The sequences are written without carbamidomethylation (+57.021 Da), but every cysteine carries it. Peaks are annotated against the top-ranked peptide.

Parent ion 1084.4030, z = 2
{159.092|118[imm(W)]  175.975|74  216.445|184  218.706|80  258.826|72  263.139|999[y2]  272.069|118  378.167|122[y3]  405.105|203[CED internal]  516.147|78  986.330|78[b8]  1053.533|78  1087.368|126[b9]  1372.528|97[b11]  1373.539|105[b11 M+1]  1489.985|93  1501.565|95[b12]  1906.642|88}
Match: NTCNHDEDTWVECEDPF (confidence 0.90)
Mods: only the fixed ones; Formula: C89H122N24O36S2; Calculated mass: 2166.7895 Da; Precursor error: +0.9 ppm; Explained intensity: 69%; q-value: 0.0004; Protein match: CD5 antigen-like (CD5L, O43866); Peptide ends: one end was not made by the enzyme

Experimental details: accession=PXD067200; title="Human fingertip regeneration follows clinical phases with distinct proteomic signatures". Organism(s): Homo sapiens. The sample: material: wound fluid; clinical group: fingertip amputation wound; treatment: silicone finger cap. Digestion protease: trypsin. The peptides were measured on Q Exactive HF.